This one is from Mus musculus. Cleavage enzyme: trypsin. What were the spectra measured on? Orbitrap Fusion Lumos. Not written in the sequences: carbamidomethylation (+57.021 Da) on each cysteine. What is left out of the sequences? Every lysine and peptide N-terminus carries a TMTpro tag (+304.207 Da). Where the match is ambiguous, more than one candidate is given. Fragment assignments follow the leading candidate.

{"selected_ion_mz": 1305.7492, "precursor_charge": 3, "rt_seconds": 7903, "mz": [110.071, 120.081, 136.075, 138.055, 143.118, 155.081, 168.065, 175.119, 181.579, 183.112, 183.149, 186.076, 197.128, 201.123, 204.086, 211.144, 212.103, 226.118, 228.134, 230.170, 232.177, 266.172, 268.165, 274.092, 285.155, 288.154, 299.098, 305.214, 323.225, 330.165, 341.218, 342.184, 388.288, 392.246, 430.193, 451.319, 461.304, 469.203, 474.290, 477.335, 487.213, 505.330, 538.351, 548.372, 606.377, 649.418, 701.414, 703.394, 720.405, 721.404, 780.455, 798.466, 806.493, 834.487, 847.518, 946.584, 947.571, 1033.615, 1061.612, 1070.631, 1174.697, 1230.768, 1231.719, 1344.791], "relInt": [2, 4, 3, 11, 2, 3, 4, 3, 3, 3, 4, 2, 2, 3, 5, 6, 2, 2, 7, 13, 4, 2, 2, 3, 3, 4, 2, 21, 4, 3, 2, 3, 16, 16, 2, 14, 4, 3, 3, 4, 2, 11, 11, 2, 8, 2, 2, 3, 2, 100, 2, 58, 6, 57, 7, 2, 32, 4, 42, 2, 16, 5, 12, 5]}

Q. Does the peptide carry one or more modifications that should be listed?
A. Negative.

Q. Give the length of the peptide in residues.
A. Length: 29 residues.

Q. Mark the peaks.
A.
y1 +K	451.319
y2 +S	538.351
y3 +Y	701.414
y4 +P	798.466
y5 +K	1230.768
b1 +S	392.246
b2 +I	505.330
b3 +T	606.377
b4 +D	721.404
b5 +I	834.487
b6 +I	947.571
b7 +N	1061.612
b8 +I	1174.697
b9 +G	1231.719
b10 +I	1344.791
y4-H2O	780.455
b4-H2O	703.394
a2	477.335
a5	806.493
a7	1033.615
GP internal	155.081
VT-H2O internal	183.112
PL-CO internal	183.149
VT internal	201.123
PL internal	211.144
IN internal	228.134
LGP internal	268.165
NIG internal	285.155
ITD internal	330.165
IIN internal	341.218
PLM internal	342.184
Imm-Y	136.075
cleaved tag	305.214

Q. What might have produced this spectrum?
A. SITDIINIGIGGSDLGPLMVTEALKPYSK
Probability: 99%
Other candidates: -

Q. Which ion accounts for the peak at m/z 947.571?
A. Assignment for m/z 947.571: b6, i.e. the first 6 residues (SITDII), charge 1+.

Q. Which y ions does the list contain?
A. y1, y2, y3, y4 and y5.